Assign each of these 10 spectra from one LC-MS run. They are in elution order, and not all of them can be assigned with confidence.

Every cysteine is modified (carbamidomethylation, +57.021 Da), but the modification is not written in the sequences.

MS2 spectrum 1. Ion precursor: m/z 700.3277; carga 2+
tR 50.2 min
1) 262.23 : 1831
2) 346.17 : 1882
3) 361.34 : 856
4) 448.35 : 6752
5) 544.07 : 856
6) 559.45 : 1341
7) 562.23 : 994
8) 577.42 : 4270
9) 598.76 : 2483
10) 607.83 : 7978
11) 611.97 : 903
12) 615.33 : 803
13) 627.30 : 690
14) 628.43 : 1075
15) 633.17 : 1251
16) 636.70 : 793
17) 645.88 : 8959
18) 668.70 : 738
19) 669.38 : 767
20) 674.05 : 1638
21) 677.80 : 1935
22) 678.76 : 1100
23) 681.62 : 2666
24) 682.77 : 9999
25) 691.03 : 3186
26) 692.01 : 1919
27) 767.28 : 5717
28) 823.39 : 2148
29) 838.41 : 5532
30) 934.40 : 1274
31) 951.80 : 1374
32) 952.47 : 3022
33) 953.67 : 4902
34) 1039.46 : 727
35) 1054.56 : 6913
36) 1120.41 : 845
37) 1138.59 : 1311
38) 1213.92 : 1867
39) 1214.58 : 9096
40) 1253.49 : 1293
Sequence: GQCTDAALESVDK[Label:13C(6)]
Conf.: probable
Assigned peaks:
| m/z | ion |
|---|---|
| 346.17 | b3 |
| 544.07 | b5-H2O |
| 562.23 | b5 |
| 598.76 | y11-H2O^2 |
| 607.83 | y11^2 |
| 615.33 | b6-H2O |
| 633.17 | b6 |
| 691.03 | precursor-H2O^2 |
| 767.28 | y7 |
| 838.41 | y8 |
| 953.67 | y9 |
| 1054.56 | y10 |
| 1214.58 | y11 |

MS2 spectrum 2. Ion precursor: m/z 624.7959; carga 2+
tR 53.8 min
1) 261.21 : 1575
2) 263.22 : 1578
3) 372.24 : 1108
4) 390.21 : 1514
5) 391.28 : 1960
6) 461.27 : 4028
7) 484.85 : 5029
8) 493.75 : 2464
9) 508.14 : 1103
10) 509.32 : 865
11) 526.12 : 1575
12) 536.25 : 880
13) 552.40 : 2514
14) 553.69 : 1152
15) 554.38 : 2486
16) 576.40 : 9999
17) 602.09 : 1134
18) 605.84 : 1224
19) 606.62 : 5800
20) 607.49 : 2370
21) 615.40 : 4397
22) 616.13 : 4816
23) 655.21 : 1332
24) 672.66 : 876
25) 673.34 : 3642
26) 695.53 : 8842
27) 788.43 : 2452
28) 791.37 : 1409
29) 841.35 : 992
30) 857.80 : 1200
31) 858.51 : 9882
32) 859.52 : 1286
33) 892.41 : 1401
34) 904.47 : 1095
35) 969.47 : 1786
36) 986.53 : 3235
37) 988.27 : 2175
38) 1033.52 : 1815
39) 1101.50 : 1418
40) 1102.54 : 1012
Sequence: FDQYLDAENK[Label:13C(6)]
Conf.: favoured
Assigned peaks:
| m/z | ion |
|---|---|
| 263.22 | b2 |
| 391.28 | b3 |
| 536.25 | b4-H2O |
| 554.38 | b4 |
| 616.13 | precursor-H2O^2 |
| 695.53 | y6 |
| 858.51 | y7 |
| 859.52 | y7 M+1 |
| 969.47 | y8-NH3 |
| 986.53 | y8 |
| 1101.50 | y9 |
| 1102.54 | y9 M+1 |

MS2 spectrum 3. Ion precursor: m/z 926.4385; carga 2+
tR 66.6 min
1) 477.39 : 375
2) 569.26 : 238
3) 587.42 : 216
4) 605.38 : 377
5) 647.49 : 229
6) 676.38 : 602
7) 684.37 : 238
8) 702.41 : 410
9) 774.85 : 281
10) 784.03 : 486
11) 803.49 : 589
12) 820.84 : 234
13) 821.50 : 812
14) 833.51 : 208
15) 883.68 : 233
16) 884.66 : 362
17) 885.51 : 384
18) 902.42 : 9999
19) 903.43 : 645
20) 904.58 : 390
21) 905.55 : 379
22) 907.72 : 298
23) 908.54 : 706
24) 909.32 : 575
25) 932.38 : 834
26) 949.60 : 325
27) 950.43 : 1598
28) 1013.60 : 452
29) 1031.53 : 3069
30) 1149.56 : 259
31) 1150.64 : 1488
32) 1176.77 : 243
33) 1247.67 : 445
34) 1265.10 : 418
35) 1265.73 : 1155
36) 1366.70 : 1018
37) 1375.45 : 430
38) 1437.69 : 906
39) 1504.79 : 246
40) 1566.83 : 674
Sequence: WVEATDLEPEAQESNK[Label:13C(6)]
Conf.: probable
Assigned peaks:
| m/z | ion |
|---|---|
| 569.26 | b5-H2O |
| 587.42 | b5 |
| 684.37 | b6-H2O |
| 702.41 | b6 |
| 784.03 | y14^2 |
| 833.51 | y15^2 |
| 908.54 | y8 |
| 1013.60 | a9 |
| 1150.64 | y10 |
| 1247.67 | y11-H2O |
| 1265.73 | y11 |
| 1366.70 | y12 |
| 1437.69 | y13 |
| 1566.83 | y14 |

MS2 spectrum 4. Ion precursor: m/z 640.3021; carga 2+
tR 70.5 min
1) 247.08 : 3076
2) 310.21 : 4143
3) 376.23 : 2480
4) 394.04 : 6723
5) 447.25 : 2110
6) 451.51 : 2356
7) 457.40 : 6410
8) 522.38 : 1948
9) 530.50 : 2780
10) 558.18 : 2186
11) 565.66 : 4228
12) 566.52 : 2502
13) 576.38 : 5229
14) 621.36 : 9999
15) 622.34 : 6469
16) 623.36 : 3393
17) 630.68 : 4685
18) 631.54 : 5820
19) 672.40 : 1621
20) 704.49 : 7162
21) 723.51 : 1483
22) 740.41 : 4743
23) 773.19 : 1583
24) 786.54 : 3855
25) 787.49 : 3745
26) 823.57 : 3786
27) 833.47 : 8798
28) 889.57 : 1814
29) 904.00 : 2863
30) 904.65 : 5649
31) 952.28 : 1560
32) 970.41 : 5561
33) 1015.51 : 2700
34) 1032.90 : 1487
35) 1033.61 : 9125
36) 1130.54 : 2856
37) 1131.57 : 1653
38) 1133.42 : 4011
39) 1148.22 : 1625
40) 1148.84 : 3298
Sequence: MDEAEQLFYK[Label:13C(6)]
Conf.: secure
Assigned peaks:
| m/z | ion |
|---|---|
| 247.08 | b2 |
| 376.23 | b3 |
| 447.25 | b4 |
| 558.18 | b5-H2O |
| 576.38 | y4 |
| 631.54 | precursor-H2O^2 |
| 704.49 | y5 |
| 833.47 | y6 |
| 904.65 | y7 |
| 1015.51 | y8-H2O |
| 1033.61 | y8 |
| 1130.54 | y9-H2O |
| 1131.57 | y9-H2O M+1 |
| 1148.84 | y9 |

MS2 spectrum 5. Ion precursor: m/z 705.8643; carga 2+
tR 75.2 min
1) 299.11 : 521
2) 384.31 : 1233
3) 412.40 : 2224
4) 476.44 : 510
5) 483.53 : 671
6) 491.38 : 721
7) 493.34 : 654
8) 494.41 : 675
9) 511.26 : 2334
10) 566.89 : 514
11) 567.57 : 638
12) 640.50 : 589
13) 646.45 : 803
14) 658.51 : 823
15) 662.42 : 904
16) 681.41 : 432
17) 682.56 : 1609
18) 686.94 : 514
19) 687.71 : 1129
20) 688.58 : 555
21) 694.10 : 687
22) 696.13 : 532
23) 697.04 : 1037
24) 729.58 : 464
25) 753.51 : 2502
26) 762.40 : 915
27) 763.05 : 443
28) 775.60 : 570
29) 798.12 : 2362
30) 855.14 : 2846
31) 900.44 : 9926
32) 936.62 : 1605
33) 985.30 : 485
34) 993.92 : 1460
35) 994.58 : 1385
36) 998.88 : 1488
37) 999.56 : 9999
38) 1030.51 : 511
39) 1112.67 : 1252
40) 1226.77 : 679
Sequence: SPNIVFADADLDK[Label:13C(6)]
Conf.: secure
Assigned peaks:
| m/z | ion |
|---|---|
| 299.11 | b3 |
| 384.31 | a4 |
| 412.40 | b4 |
| 483.53 | a5 |
| 491.38 | y9-H2O^2 |
| 493.34 | b5-H2O |
| 494.41 | b5-NH3 |
| 511.26 | b5 |
| 567.57 | y5 |
| 640.50 | b6-H2O |
| 658.51 | b6 |
| 662.42 | y12^2 |
| 682.56 | y6 |
| 697.04 | precursor-H2O^2 |
| 729.58 | b7 |
| 753.51 | y7 |
| 900.44 | y8 |
| 999.56 | y9 |
| 1030.51 | b10 |
| 1112.67 | y10 |
| 1226.77 | y11 |

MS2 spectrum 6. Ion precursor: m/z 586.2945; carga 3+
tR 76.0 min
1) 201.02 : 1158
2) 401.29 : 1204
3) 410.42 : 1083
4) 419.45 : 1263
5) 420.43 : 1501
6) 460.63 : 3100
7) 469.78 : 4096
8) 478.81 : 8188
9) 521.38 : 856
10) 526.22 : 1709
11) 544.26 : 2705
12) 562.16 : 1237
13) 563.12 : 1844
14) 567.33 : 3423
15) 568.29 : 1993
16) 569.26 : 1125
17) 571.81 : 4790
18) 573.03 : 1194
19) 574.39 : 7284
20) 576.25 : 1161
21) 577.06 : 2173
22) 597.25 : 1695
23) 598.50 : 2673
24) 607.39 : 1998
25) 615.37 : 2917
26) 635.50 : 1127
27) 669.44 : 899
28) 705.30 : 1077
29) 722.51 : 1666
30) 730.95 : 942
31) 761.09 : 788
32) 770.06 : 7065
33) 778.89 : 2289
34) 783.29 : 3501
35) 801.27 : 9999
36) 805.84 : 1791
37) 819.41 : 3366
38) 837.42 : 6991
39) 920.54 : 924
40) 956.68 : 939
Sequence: AEETIAWLDSNTTATK[Label:13C(6)]
Conf.: probable
Assigned peaks:
| m/z | ion |
|---|---|
| 201.02 | b2 |
| 478.81 | y9^2 |
| 526.22 | b5-H2O |
| 544.26 | b5 |
| 571.81 | y10^2 |
| 597.25 | b6-H2O |
| 598.50 | y11-H2O^2 |
| 607.39 | y11^2 |
| 615.37 | b6 |
| 778.89 | y14^2 |
| 783.29 | b7-H2O |
| 801.27 | b7 |
| 956.68 | y9 |

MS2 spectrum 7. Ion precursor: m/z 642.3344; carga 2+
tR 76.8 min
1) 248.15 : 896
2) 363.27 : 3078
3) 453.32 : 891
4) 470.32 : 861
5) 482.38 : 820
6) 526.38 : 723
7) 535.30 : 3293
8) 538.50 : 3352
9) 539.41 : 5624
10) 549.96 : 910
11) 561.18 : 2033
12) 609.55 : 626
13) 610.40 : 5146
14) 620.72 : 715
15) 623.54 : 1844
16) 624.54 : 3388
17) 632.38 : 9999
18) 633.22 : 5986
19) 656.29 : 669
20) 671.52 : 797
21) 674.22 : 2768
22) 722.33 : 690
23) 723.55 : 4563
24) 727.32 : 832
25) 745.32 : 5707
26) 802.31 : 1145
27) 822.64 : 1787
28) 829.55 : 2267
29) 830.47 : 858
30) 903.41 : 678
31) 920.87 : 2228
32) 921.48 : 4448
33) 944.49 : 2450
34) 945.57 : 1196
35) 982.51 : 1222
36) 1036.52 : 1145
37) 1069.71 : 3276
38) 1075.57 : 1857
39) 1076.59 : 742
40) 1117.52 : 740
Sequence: DVSCVIAGLDTK[Label:13C(6)]
Conf.: secure
Assigned peaks:
| m/z | ion |
|---|---|
| 482.38 | y4 |
| 526.38 | y10-H2O^2 |
| 535.30 | y10^2 |
| 539.41 | y5 |
| 561.18 | b5 |
| 610.40 | y6 |
| 656.29 | b6-H2O |
| 674.22 | b6 |
| 723.55 | y7 |
| 727.32 | b7-H2O |
| 745.32 | b7 |
| 802.31 | b8 |
| 822.64 | y8 |
| 982.51 | y9 |
| 1069.71 | y10 |

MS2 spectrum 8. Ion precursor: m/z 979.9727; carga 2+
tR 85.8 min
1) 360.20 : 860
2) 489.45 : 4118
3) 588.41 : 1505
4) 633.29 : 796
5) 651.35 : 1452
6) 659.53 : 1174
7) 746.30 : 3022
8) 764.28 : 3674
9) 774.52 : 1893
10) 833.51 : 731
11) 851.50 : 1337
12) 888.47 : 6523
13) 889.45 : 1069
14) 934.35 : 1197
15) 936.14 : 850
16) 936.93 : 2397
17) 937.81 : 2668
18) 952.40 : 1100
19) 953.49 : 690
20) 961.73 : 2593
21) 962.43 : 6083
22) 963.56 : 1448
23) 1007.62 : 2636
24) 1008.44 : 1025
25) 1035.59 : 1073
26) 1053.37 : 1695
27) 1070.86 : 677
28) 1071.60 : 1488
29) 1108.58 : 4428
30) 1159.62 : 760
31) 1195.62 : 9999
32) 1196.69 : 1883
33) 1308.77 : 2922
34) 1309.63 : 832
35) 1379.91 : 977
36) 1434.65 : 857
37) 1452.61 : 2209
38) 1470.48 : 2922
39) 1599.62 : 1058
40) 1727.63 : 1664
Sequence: GEYETAISTLNDAVEQGR[Label:13C(6)]
Conf.: probable
Assigned peaks:
| m/z | ion |
|---|---|
| 633.29 | b6-H2O |
| 651.35 | b6 |
| 746.30 | b7-H2O |
| 764.28 | b7 |
| 833.51 | b8-H2O |
| 851.50 | b8 |
| 952.40 | b9 |
| 953.49 | b9 M+1 |
| 1007.62 | y9 |
| 1008.44 | y9 M+1 |
| 1108.58 | y10 |
| 1195.62 | y11 |
| 1196.69 | y11 M+1 |
| 1308.77 | y12 |
| 1309.63 | y12 M+1 |
| 1379.91 | y13 |

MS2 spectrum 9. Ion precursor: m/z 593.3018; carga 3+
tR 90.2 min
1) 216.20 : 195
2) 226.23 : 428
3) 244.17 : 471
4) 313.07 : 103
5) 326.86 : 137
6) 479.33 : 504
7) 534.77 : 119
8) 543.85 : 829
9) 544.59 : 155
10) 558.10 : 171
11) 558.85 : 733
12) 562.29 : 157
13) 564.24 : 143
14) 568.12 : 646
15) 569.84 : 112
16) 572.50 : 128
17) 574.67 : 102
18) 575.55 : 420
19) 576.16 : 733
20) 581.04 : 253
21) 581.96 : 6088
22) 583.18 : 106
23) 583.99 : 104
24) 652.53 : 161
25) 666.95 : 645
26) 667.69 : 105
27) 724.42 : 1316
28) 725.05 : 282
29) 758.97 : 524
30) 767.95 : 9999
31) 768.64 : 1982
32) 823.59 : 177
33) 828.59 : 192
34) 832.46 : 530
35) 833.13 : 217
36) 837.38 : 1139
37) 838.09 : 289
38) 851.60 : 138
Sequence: NESDFVEALDK[Label:13C(6)]ELEK[Label:13C(6)]
Conf.: probable
Assigned peaks:
| m/z | ion |
|---|---|
| 244.17 | b2 |
| 479.33 | y8^2 |
| 543.85 | y9^2 |
| 576.16 | b5-NH3 |
| 666.95 | y11^2 |
| 724.42 | y12^2 |
| 758.97 | y13-H2O^2 |
| 767.95 | y13^2 |
| 832.46 | y14^2 |

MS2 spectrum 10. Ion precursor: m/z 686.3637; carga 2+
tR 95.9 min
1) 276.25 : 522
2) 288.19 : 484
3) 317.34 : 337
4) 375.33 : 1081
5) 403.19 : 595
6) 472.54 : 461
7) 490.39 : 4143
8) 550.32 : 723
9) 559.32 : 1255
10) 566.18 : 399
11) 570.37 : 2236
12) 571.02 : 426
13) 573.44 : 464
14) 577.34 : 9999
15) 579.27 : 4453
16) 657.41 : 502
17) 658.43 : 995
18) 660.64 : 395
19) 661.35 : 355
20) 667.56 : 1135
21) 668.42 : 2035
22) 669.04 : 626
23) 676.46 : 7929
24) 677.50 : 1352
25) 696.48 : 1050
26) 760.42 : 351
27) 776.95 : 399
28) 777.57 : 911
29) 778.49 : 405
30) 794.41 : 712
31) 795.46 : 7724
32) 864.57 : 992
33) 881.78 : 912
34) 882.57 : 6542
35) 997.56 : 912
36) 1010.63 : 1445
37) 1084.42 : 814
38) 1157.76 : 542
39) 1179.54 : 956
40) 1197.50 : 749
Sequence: DVFQSLVSDSIR[Label:13C(6)]
Conf.: uncertain
Alternatives: DVFQSVLSDSIR[Label:13C(6)] [outside chance]
These differ by one swap of neighbours.
Assigned peaks under the best match:
| m/z | ion |
|---|---|
| 276.25 | y2-H2O |
| 490.39 | b4 |
| 559.32 | b5-H2O |
| 570.37 | y10-H2O^2 |
| 577.34 | b5 |
| 579.27 | y10^2 |
| 777.57 | y7-H2O |
| 795.46 | y7 |
| 864.57 | y8-H2O |
| 882.57 | y8 |
| 1010.63 | y9 |
| 1157.76 | y10 |

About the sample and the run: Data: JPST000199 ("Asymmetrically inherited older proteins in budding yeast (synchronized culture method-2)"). The sample comes from Saccharomyces cerevisiae. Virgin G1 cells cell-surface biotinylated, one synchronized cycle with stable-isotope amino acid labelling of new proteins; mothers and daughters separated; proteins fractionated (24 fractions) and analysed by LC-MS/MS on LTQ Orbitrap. The proteins underwent trypsin digestion. The instrument was LTQ Orbitrap. Fragments were measured at unit resolution, so match them within 0.5 m/z.